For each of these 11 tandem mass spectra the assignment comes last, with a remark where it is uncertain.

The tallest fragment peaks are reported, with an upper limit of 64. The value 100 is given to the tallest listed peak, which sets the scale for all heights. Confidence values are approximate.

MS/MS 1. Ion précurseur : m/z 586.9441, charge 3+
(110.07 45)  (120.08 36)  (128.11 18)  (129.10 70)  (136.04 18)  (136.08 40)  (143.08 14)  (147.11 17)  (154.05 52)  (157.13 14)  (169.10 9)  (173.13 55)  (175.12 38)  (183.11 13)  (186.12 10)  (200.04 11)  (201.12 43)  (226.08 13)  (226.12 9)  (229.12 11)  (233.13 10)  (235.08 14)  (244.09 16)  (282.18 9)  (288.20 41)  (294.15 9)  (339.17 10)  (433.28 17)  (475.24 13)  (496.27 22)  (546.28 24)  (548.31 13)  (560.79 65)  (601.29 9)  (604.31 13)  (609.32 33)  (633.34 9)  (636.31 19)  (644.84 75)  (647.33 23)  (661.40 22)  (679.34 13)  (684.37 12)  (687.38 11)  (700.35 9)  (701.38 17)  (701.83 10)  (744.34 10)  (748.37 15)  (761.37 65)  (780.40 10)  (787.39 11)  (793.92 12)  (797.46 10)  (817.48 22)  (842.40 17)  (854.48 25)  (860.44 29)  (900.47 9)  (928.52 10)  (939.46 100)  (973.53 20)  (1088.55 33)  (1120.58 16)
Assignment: ENLMASDHLDTPM(ox)LR
Chance of being right: 0.90
PTMs: oxidation on M13; Formula: C72H119N21O26S2; Mass error: +1.6 ppm; Organism: Homo sapiens
Interpreted peaks: 110.07 is imm H | 175.12 is y1+ | 226.08 is b2-H2O+ | 244.09 is b2+ | 288.20 is y2+ | 339.17 is b3-H2O+ | 604.31 is y11-CH4SO++ | 633.34 is y5+ | 636.31 is y11++ | 684.37 is y6-CH4SO+ | 701.83 is y12++ | 748.37 is y6+ | 797.46 is y7-CH4SO+

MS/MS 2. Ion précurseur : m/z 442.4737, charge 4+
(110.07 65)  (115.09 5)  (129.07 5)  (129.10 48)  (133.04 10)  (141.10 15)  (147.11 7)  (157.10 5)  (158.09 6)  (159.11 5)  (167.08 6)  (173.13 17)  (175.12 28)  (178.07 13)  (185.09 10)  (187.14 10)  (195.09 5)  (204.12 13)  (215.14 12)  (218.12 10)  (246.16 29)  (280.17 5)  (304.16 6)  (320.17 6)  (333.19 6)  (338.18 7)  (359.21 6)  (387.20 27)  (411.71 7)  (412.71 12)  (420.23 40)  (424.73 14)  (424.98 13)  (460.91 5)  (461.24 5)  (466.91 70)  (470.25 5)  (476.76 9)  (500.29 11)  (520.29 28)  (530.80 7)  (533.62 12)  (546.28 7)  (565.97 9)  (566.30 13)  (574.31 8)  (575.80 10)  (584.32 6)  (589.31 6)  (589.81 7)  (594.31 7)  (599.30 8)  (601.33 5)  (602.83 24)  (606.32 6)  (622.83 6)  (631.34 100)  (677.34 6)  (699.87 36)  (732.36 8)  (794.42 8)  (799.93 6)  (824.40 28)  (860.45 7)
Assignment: LEEQAAQHKADIEER
Chance of being right: 0.90
PTMs: none; Formula: C73H119N23O28; Mass error: +3.5 ppm; Organism: Homo sapiens
Interpreted peaks: 110.07 is imm H | 158.09 is y1-NH3+ | 175.12 is y1+ | 215.14 is a2+ | 304.16 is y2+ | 589.81 is y10-H2O++ | 732.36 is y6+ | 860.45 is y7+

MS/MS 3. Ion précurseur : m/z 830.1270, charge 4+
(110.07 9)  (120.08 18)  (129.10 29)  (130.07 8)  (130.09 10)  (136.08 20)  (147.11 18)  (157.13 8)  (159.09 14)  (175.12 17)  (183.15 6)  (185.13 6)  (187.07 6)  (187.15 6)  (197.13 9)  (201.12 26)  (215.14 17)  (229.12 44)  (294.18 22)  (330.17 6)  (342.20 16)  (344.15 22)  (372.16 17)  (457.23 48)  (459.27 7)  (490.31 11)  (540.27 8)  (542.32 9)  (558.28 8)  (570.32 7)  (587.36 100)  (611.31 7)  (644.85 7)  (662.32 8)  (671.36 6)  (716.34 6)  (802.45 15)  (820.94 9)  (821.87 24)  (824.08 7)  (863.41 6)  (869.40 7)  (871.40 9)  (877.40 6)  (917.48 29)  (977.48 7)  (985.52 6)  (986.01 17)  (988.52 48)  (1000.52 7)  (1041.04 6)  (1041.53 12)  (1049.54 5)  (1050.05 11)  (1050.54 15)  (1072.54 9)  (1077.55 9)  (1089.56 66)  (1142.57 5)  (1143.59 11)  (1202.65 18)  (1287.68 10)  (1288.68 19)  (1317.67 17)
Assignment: ELM(ox)WLNEKEEEEVGFDWSDRNTNMTAK
Chance of being right: 0.60
Interpreted peaks: 120.08 is imm F | 129.10 is y1-H2O+ | 130.09 is y1-NH3+ | 147.11 is y1+ | 159.09 is imm W | 201.12 is y2-NH3+ | 215.14 is a2+ | 372.16 is b3-H2O+ | 662.32 is y11++ | 821.87 is y14++ | 871.40 is y15++ | 917.48 is y8-H2O+

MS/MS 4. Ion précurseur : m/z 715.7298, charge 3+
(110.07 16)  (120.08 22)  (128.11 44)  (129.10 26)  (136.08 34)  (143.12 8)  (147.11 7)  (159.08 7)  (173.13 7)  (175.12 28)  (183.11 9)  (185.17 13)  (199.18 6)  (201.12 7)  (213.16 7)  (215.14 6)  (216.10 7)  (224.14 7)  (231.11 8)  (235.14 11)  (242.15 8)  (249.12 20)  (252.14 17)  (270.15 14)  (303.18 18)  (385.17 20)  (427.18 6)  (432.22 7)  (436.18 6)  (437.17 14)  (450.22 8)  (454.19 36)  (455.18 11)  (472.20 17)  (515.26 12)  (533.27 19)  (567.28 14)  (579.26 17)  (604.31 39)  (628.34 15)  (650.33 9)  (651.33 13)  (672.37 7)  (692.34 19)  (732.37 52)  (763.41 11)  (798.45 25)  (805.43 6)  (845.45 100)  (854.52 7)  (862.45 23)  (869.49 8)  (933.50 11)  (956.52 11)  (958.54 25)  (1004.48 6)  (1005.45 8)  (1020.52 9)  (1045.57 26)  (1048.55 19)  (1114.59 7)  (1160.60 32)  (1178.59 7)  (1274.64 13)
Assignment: LVKSQLQGLSASAGLLEQM(ox)R
Chance of being right: 0.99
PTMs: oxidation on M19; Formula: C91H161N27O30S; Mass error: +2.4 ppm; Organism: Homo sapiens
Interpreted peaks: 175.12 is y1+ | 185.17 is a2+ | 213.16 is b2+ | 450.22 is y3+ | 515.26 is y4-CH4SO+ | 579.26 is y4+ | 628.34 is y5-CH4SO+ | 692.34 is y5+ | 798.45 is y7-CH4SO+ | 805.43 is y6+ | 854.52 is b8+ | 862.45 is y7+ | 869.49 is y8-CH4SO+ | 933.50 is y8+ | 956.52 is y9-CH4SO+ | 1020.52 is y9+ | 1114.59 is y11-CH4SO+ | 1178.59 is y11+ | 1274.64 is y12-NH3+

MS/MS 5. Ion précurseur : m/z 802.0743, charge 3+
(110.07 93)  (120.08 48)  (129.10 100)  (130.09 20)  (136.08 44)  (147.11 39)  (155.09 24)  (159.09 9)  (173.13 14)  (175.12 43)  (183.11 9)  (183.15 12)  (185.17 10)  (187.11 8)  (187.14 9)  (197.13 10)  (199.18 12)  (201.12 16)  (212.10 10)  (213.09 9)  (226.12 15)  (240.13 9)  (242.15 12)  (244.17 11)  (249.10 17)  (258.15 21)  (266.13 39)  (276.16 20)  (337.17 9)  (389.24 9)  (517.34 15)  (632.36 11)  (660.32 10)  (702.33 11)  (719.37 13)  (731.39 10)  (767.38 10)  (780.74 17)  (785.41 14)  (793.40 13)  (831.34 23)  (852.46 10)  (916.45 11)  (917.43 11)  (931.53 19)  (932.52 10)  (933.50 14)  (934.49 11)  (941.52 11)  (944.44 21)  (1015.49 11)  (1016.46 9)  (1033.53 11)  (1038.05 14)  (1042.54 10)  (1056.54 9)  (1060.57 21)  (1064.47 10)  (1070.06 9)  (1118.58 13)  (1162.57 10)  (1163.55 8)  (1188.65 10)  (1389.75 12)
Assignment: HQAFM(ox)AELASNKEWLDKIEK
Chance of being right: 0.99
PTMs: oxidation on M5; Formula: C107H166N28O33S; Mass error: +4.9 ppm; Organism: Homo sapiens
Interpreted peaks: 110.07 is imm H | 120.08 is imm F | 129.10 is y1-H2O+ | 130.09 is y1-NH3+ | 147.11 is y1+ | 159.09 is imm W | 249.10 is b2-NH3+ | 258.15 is y2-H2O+ | 266.13 is b2+ | 276.16 is y2+ | 337.17 is b3+ | 389.24 is y3+ | 517.34 is y4+ | 632.36 is y5+ | 831.34 is b7+ | 931.53 is y7+ | 944.44 is b8+ | 1015.49 is b9+ | 1038.05 is y18-CH4SO++ | 1056.54 is b18-NH3++ | 1060.57 is y8+ | 1070.06 is y18++ | 1389.75 is y11+

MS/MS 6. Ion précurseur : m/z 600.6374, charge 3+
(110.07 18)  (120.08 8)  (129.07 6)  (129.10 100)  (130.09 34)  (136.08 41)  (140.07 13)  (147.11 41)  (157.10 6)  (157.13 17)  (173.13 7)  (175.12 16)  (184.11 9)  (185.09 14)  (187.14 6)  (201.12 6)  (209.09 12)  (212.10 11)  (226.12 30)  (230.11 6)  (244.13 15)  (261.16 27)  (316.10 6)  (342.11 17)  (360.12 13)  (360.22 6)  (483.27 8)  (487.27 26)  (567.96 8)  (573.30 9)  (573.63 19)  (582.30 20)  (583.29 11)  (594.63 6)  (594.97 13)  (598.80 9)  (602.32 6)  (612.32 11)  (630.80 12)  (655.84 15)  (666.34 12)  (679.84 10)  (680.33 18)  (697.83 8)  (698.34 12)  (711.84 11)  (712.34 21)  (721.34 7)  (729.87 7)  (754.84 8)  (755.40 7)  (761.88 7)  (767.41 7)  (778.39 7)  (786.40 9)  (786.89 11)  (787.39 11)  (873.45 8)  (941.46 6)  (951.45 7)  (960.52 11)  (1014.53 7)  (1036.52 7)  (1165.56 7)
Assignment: QTM(ox)LSHYRPFYVNK
Chance of being right: 0.99
PTMs: oxidation on M3; Formula: C82H122N22O22S; Mass error: +4.4 ppm; Organism: Homo sapiens
Interpreted peaks: 110.07 is imm H | 120.08 is imm F | 129.10 is y1-H2O+ | 130.09 is y1-NH3+ | 136.08 is imm Y | 147.11 is y1+ | 212.10 is b2-H2O+ | 230.11 is b2+ | 244.13 is y2-NH3+ | 261.16 is y2+ | 360.12 is b3-NH3+ | 360.22 is y3+ | 594.63 is precursor-H2O+++ | 594.97 is precursor-NH3+++ | 612.32 is y9++ | 630.80 is b10-NH3++ | 655.84 is y10++ | 711.84 is b11-H2O++ | 767.41 is y6+

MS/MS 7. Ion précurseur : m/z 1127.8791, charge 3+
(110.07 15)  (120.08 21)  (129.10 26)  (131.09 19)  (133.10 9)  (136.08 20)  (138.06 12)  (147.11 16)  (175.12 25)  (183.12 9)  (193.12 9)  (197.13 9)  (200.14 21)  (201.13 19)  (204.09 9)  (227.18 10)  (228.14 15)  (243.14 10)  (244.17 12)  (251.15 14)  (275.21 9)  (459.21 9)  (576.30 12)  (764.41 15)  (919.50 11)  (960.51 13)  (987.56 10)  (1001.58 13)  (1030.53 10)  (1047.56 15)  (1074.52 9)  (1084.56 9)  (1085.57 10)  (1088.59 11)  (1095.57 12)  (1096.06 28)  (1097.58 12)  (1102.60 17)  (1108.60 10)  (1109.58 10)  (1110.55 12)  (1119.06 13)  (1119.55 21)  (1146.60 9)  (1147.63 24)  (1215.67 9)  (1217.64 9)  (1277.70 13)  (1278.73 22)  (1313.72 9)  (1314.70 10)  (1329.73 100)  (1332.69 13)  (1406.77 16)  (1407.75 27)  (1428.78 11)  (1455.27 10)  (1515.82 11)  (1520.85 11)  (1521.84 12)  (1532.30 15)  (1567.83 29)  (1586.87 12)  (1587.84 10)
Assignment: EVEGELERKELEFDTNMDAVQMVITEAQK
Chance of being right: 0.90
PTMs: none; Formula: C143H233N37O53S2; Mass error: +1.1 ppm; Organism: Homo sapiens
Interpreted peaks: 120.08 is imm F | 129.10 is y1-H2O+ | 147.11 is y1+ | 201.13 is a2+ | 576.30 is y5+ | 919.50 is y8+ | 1030.53 is y9-NH3+ | 1047.56 is y9+ | 1332.69 is y12+

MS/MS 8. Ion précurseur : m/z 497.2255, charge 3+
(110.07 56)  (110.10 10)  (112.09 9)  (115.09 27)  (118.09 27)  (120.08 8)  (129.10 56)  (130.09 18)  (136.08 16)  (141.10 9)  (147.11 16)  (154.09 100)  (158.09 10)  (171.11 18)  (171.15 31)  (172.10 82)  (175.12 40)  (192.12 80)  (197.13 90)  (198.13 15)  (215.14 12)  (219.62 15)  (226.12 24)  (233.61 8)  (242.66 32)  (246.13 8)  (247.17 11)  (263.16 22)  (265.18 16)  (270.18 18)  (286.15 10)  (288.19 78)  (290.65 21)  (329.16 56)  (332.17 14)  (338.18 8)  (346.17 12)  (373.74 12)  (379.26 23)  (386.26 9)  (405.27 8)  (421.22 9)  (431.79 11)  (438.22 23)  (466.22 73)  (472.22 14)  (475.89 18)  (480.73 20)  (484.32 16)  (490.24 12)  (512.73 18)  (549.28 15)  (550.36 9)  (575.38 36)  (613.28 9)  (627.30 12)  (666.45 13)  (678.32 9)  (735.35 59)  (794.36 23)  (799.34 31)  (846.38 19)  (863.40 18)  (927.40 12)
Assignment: DGRHPQGEQM(ox)YR
Chance of being right: 0.99
PTMs: oxidation on M10; Formula: C60H92N22O21S; Mass error: +1.2 ppm; Organism: Homo sapiens
Interpreted peaks: 110.07 is imm H | 112.09 is imm R-NH3 | 136.08 is imm Y | 158.09 is y1-NH3+ | 175.12 is y1+ | 233.61 is b4++ | 329.16 is b3+ | 338.18 is y2+ | 346.17 is b6++ | 438.22 is a4+ | 466.22 is b4+ | 475.89 is precursor-CH4SO+++ | 480.73 is y8-CH4SO++ | 512.73 is y8++ | 549.28 is y4-CH4SO+ | 613.28 is y4+ | 678.32 is y5-CH4SO+ | 735.35 is y6-CH4SO+ | 799.34 is y6+ | 863.40 is y7-CH4SO+ | 927.40 is y7+

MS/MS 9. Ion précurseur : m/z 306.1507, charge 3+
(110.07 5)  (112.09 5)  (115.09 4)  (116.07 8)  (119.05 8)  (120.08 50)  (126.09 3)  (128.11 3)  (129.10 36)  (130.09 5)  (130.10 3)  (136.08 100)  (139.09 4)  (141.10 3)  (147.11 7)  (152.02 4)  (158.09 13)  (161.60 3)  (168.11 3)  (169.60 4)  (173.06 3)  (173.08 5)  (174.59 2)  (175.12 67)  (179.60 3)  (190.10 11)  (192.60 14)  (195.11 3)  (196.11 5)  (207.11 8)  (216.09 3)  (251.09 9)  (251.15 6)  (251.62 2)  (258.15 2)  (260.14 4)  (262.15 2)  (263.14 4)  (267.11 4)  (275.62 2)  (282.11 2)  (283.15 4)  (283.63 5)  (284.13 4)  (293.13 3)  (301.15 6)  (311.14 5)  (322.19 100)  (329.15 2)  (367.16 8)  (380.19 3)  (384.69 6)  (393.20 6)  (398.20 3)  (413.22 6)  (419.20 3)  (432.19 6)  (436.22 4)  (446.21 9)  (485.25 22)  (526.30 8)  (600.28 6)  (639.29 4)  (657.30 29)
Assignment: MKGDYFR
Chance of being right: 0.99
PTMs: none; Formula: C41H61N11O11S; Mass error: +3.3 ppm
Interpreted peaks: 112.09 is imm R-NH3 | 120.08 is imm F | 136.08 is imm Y | 158.09 is y1-NH3+ | 161.60 is y2++ | 173.06 is int(GD) | 175.12 is y1+ | 260.14 is b2+ | 301.15 is int(KGD) | 322.19 is y2+ | 384.69 is y6-NH3++ | 393.20 is y6++ | 432.19 is b4+ | 485.25 is y3+ | 600.28 is y4+ | 639.29 is y5-H2O+ | 657.30 is y5+

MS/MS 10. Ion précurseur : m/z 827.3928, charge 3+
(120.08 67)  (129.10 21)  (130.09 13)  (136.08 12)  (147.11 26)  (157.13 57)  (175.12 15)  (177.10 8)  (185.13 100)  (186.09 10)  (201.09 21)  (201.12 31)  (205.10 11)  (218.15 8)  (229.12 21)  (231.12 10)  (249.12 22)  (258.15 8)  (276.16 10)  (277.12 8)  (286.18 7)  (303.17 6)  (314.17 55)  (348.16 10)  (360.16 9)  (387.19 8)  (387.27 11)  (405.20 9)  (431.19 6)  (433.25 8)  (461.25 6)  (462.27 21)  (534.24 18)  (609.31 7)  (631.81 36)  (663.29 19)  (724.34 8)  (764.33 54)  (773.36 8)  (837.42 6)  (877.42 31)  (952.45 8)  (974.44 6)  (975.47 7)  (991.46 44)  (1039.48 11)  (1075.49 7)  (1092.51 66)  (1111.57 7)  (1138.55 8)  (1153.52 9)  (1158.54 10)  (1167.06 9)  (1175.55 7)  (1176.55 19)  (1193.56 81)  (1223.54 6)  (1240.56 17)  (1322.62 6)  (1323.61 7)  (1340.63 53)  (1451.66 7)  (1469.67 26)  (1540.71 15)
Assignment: FGSDDEGRYLTQETNKVETYK
Chance of being right: 0.60
Interpreted peaks: 120.08 is imm F | 129.10 is y1-H2O+ | 130.09 is y1-NH3+ | 136.08 is imm Y | 147.11 is y1+ | 177.10 is a2+ | 205.10 is b2+ | 1111.57 is y9+ | 1138.55 is y19++ | 1158.54 is b20-H2O++ | 1167.06 is y20++ | 1223.54 is b11-H2O+

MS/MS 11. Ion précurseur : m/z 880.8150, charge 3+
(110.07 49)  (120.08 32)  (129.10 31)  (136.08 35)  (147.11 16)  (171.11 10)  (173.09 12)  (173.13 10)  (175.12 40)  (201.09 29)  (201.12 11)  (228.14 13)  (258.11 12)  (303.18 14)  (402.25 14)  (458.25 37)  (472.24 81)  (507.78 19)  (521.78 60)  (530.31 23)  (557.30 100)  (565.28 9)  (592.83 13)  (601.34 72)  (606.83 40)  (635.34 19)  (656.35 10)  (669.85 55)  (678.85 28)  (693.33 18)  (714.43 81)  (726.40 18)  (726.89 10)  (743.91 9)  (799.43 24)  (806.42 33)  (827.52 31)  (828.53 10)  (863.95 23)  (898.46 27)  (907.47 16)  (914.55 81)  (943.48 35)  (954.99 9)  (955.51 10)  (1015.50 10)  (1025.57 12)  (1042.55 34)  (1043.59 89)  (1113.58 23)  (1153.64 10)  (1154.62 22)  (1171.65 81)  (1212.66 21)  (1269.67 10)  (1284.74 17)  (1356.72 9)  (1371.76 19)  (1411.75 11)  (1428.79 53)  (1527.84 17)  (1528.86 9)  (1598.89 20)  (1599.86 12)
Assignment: AEVQHQLHVAVGSLQESILAQVQR
Chance of being right: 0.99
PTMs: none; Formula: C114H190N36O36; Mass error: +3.3 ppm; Organism: Homo sapiens
Interpreted peaks: 110.07 is imm H | 171.11 is int(VA) | 173.09 is a2+ | 173.13 is int(SL-CO) | 175.12 is y1+ | 201.09 is b2+ | 201.12 is int(SL) | 228.14 is int(VQ) | 258.11 is int(QE) | 303.18 is y2+ | 402.25 is y3+ | 472.24 is b8++ | 521.78 is b9++ | 530.31 is y4+ | 557.30 is b10++ | 565.28 is b5+ | 601.34 is y5+ | 606.83 is b11++ | 635.34 is b12++ | 669.85 is b13-H2O++ | 678.85 is b13++ | 693.33 is b6+ | 714.43 is y6+ | 726.40 is b14-H2O++ | 726.89 is b14-NH3++ | 799.43 is b15++ | 806.42 is b7+ | 827.52 is y7+ | 863.95 is b16++ | 898.46 is b17-H2O++ | 907.47 is b17++ | 914.55 is y8+ | 943.48 is b8+ | 1025.57 is y9-H2O+ | 1042.55 is b9+ | 1043.59 is y9+ | 1113.58 is b10+ | 1153.64 is y10-H2O+ | 1154.62 is y10-NH3+ | 1171.65 is y10+ | 1212.66 is b11+ | 1269.67 is b12+ | 1284.74 is y11+ | 1356.72 is b13+ | 1371.76 is y12+ | 1411.75 is y13-NH3+ | 1428.79 is y13+ | 1598.89 is y15+

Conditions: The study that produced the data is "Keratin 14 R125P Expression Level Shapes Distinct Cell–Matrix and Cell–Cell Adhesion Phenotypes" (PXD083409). Sample: Homo sapiens. Sample details: material: integrin adhesion complexes from keratinocytes; time: 72 h culture; extract: DTBP-crosslinked integrin adhesion complex isolation, in-gel trypsin digestion. Peptides were produced with trypsin as the protease. MS/MS acquired on Q Exactive HF.